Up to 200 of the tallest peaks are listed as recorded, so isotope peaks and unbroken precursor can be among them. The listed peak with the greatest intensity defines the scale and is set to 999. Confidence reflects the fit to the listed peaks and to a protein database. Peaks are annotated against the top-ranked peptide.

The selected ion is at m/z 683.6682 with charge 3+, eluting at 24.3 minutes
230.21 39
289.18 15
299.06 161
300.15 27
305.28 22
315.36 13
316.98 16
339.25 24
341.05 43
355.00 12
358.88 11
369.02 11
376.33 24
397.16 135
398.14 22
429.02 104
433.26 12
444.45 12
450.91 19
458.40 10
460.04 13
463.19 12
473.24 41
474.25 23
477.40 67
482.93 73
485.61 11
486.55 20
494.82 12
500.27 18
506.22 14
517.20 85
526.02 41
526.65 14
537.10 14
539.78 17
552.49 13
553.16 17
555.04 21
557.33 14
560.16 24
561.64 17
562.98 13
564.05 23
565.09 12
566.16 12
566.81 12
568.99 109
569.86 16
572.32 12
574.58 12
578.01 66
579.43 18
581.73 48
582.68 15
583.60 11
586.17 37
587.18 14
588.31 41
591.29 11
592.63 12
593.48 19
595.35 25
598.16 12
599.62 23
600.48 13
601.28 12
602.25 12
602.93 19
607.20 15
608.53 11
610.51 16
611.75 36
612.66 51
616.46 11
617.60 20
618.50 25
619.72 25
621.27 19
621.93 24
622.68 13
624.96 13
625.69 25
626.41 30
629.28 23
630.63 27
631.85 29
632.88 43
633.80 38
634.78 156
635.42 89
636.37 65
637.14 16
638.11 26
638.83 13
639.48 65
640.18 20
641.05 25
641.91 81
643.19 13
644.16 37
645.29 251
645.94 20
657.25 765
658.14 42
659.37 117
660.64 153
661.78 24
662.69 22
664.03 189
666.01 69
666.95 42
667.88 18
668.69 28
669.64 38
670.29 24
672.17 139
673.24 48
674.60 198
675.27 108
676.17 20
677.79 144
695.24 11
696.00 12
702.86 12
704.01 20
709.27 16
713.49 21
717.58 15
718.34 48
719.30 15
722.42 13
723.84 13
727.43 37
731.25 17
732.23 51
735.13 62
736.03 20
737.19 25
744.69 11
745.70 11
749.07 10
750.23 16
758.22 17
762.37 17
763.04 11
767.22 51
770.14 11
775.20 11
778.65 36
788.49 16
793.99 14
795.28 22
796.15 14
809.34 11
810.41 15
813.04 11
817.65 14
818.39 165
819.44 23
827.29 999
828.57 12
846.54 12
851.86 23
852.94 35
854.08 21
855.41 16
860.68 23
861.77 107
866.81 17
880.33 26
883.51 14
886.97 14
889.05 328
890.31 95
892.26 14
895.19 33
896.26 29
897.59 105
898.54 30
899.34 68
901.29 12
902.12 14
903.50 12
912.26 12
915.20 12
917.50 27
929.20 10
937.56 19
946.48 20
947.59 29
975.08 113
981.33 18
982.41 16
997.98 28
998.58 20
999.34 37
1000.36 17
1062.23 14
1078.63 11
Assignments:
y5	517.20
y6	588.31
y7	659.37
y12^2+	641.91
y15^2+	827.29
b1	397.16
y11-18^2+	568.99
b14-98^2+	860.68
b15-98^2+	889.05
y15-17^2+ or y15-18^2+	818.39
precursor-18^3+	677.79
b1 iso1	398.14
Top candidate: [+229.1629]-S[+79.9663]PSWQRPNQAAPSTGR
Estimated probability: 90%
Other contenders: [+229.1629]-SPS[+79.9663]WQRPNQAAPSTGR, 5%
The fragments leave the site open.
Formula: C81[13C]4H135N27[15N]O29P
Intensity explained: 25%
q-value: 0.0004
Protein: PDZ and LIM domain protein 5 (Pdlim5, Q8CI51)
Position in protein: 359-374
Protein's organism: Mus musculus
Precursor neutral mass: 2047.983 Da
Order taken from the database: P2-W4, Q5-Q9, P12-R16

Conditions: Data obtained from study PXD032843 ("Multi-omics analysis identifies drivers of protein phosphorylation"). The sample material stems from Mus musculus. Enzymatic digestion was performed using trypsin. The fragments were produced by CID. The fragment scans are low resolution (about ±0.5 m/z).